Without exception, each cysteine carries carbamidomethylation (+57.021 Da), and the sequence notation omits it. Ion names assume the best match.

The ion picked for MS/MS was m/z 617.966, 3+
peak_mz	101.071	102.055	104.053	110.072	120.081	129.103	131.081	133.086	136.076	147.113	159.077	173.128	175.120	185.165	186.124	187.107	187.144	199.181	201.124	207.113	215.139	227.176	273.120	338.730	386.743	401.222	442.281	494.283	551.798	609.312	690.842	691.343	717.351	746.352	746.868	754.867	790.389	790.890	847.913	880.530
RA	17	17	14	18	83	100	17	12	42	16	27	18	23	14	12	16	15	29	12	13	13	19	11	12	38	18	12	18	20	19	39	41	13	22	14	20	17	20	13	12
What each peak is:
175.120	y1 +R
494.283	y8(2+)
551.798	y9(2+) +D
609.312	y10(2+) +D
690.842	y11(2+) +Y
754.867	y12(2+) +Q
790.389	y13(2+) +A
159.077	b2 +AS
273.120	b3 +N
131.081	a2
101.071	immonium Q
136.076	immonium Y
691.343	y11(2+) iso1
790.890	y13(2+) iso1
Possible sequences:
1. ASNAQYDDSDILDRLR: secure, 99%
Formula: C76H122N24O30
Matched intensity: 37%
Cleavages seen: 8 of 15
From protein: Uncharacterized protein (AXG93_3818s1140, A0A176VK20)
Residues: 594-609
Taxon: Marchantia polymorpha
Precursor neutral mass: 1850.876 Da
Order taken from the database: A1-S2, S9-L15

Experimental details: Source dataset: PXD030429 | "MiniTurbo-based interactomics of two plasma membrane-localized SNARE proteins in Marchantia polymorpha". Material from Marchantia polymorpha was analysed. Streptavidin or Myc-Trap pulldown, on-bead trypsin digestion, stage-tip desalting; nanoLC C18 (EASY-nLC) coupled to Q Exactive (Plus), DDA Top10/Top15 HCD. Peptides were produced with trypsin as the protease. Mass spectrometer Q Exactive, fragmentation HCD.